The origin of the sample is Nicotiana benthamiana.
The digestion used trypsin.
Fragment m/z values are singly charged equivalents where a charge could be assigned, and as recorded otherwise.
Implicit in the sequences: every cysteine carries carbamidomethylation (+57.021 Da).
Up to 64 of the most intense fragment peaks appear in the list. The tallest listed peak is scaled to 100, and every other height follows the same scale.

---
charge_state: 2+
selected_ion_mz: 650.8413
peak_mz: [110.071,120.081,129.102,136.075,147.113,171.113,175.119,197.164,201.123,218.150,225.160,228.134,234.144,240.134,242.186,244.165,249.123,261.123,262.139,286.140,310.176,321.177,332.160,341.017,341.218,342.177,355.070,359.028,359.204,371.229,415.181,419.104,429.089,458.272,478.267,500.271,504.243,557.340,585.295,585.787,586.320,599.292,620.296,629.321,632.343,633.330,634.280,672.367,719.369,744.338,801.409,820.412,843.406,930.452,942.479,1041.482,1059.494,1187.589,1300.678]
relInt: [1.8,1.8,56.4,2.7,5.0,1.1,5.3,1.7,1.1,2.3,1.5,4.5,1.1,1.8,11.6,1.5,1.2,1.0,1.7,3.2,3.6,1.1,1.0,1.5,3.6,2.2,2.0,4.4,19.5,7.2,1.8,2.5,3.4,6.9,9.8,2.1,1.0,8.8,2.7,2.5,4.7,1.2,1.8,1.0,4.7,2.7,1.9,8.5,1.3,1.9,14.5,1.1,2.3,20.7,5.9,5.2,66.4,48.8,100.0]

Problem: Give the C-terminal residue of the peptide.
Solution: The residue is arginine (R).

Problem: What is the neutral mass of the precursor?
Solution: Computed: 1299.668 Da. Method: (m/z − 1.00728) × 2.

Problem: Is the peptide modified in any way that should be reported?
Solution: Negative.

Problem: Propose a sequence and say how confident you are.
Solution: IKEEEDVVPSR
Confidence: 0.99
Alternative assignments: nothing close

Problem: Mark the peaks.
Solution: p = 1300.678, y9 = 1059.494, y10 = 1187.589, y8 = 930.452, y3 = 359.204, y7 = 801.409, b2 = 242.186, y5 = 557.340, y6 = 672.367, b3 = 371.229, y4 = 458.272, b8 = 942.479, y1 = 175.119, y9-H2O = 1041.482, y10-H2O²⁺ = 585.295, y10-NH3²⁺ = 585.787, b7 = 843.406, y3-NH3 = 342.177, b4 = 500.271, b6 = 744.338, b2-NH3 = 225.160